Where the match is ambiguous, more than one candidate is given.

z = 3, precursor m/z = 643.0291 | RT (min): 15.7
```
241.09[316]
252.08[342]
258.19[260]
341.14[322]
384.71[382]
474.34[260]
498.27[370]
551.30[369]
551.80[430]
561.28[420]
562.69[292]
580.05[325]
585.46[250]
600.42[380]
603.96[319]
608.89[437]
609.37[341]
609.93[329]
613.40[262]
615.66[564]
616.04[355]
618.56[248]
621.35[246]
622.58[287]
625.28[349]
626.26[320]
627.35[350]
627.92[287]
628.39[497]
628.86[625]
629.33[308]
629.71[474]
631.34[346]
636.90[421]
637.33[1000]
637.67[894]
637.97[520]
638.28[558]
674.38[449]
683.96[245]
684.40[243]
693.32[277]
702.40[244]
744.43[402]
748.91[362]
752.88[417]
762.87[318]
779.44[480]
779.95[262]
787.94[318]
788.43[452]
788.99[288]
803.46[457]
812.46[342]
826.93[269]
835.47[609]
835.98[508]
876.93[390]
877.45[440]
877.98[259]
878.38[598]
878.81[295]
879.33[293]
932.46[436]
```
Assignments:
y4	474.34
y5 +S	561.28
y6 +L	674.38
y7 +E	803.46
y8 +E	932.46
y14^2+	835.47
b2 +TR	258.19
b8^2+	498.27
b9^2+ +E	562.69
b10^2+ +E	627.35
b11^2+ +L	683.96
b13^2+ +SA	762.87
b14^2+ +V	812.46
b15^2+ +E	877.45
b5-18	621.35
b10-18^2+	618.56
parent-18^3+	637.33
Candidate sequences:
  TRPRKEVKEELSAVER - confident, 99%
PTMs: none
Calculated mass: 1926.0647 Da
Share of listed intensity explained: 27%
Bond coverage: 9 of 15
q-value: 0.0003
Neutral mass: 1926.065 Da
Order not shown by the fragments: T1-R2, P3-K8

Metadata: organism=Homo sapiens. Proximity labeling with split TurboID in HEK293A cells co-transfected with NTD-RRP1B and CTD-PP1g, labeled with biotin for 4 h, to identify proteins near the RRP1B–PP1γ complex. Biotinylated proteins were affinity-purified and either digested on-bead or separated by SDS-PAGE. Experimental condition: strain: HEK293A; material: cells; genotype: co-transfected NTD-RRP1B and CTD-PP1g split TurboID; treatment: biotin labeling; time: 4 h biotin labeling; extract: streptavidin affinity purification, on-bead digestion. The enzyme used for digestion was trypsin. MS instrument: LTQ Orbitrap | fragmentation: HCD. Fragment tolerance: 0.5 m/z.